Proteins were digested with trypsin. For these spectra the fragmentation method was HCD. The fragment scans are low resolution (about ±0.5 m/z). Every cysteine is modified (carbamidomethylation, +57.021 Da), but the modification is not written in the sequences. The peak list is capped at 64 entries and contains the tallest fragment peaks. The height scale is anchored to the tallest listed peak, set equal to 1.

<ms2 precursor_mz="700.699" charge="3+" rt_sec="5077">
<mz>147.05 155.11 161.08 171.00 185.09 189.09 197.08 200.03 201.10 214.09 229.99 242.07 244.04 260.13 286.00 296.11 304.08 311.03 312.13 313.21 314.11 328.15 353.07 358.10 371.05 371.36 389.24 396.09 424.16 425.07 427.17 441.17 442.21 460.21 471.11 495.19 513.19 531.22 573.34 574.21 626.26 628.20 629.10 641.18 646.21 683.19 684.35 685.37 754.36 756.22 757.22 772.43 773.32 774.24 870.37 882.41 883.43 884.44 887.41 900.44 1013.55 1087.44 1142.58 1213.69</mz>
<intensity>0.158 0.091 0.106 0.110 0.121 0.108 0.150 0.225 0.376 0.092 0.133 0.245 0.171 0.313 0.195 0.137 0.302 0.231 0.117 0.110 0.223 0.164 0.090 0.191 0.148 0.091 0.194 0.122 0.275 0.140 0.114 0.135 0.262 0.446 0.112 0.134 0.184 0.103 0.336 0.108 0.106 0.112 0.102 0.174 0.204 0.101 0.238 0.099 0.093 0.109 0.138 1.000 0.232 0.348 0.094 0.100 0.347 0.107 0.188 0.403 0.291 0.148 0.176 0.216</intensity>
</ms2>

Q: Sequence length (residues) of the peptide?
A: Residue count: 19.

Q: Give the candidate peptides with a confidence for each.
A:
* STDLNDQIAELQAQIAELK	almost certain, 99%

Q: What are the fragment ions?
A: y(1) +K (147.05); y(2) +L (260.13); y(3) +E (389.24); y(4) +A (460.21); y(5) +I (573.34); y(7) +AQ (772.43); y(8) +Q (900.44); y(9) +L (1013.55); y(10) +E (1142.58); y(11) +A (1213.69); b(2) +ST (189.09); b(3) +D (304.08); b(5) +LN (531.22); b(6) +D (646.21); b(7) +Q (774.24); b(8) +I (887.41); b(10) +AE (1087.44); y(4)-H2O (442.21); y(6)-NH3 (684.35); y(7)-H2O (754.36); y(8)-NH3 (883.43); b(2)-H2O (171.00); b(5)-H2O (513.19); b(6)-H2O (628.20); b(7)-NH3 (757.22); b(8)-NH3 (870.37); a(2) (161.08); y(5) 13C (574.21); y(6)-NH3 13C (685.37); y(7) 13C (773.32); y(8)-NH3 13C (884.44)

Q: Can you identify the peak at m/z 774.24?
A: m/z 774.24: b(7), the first 7 residues (STDLNDQ), charge 1+.

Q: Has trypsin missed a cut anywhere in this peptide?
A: No site was missed.

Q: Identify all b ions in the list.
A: b2, b3, b5, b6, b7, b8 and b10.

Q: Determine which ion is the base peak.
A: The ion y(7) accounts for m/z 772.43: the last 7 residues (AQIAELK), charge 1+.